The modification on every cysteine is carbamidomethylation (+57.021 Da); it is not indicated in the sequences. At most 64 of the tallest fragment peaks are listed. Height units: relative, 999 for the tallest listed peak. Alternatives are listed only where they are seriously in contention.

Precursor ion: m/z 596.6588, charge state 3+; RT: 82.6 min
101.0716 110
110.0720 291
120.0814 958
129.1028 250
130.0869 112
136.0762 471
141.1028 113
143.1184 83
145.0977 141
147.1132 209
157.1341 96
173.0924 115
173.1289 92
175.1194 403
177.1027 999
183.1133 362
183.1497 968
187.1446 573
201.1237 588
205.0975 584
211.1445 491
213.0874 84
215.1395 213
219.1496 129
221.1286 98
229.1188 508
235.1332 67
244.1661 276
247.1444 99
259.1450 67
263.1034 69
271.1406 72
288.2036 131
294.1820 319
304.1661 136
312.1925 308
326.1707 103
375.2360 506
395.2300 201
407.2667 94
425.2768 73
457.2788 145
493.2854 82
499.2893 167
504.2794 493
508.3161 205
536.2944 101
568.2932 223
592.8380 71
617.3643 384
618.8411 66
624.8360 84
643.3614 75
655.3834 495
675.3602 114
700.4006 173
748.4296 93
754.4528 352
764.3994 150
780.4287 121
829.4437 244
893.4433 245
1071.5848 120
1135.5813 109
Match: IDPLTLK(gg)EM(ox)LESIR
Match probability: 0.99
Other candidates: none
Modified residues: a diglycine remnant of ubiquitin on K7 and oxidation on M9; Precursor mass error: +2.6 ppm; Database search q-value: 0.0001; Taxon: Homo sapiens
Peak assignments: 175.1194 y1 | 201.1237 a2 | 229.1188 b2 | 288.2036 y2 | 294.1820 internal-PLT-H2O | 312.1925 internal-PLT | 326.1707 b3 | 375.2360 y3 | 425.2768 internal-PLTL | 457.2788 internal-TLK(gg) | 504.2794 y4 | 536.2944 y8-CH4SO++ | 568.2932 y8++ | 592.8380 y9-CH4SO++ | 617.3643 y5 | 624.8360 y9++ | 643.3614 y10-CH4SO++ | 675.3602 y10++ | 700.4006 y6-CH4SO | 748.4296 y12-CH4SO++ | 764.3994 y6 | 780.4287 y12++ | 829.4437 y7-CH4SO | 893.4433 y7 | 1071.5848 y8-CH4SO | 1135.5813 y8

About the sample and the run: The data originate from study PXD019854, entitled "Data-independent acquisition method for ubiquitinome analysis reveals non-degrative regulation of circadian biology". Species of origin: Homo sapiens. Conditions of this sample: strain: U2OS; material: cells; treatment: MG132 (proteasome inhibitor); dose: 10 µM; time: 4 h; medium: DMEM with 10% fetal bovine serum; extract: diGly (K-ε-GG) antibody enrichment; fraction: pool P2. The proteins had been digested by trypsin. Peptides were fragmented with HCD and the spectra were recorded on Q Exactive.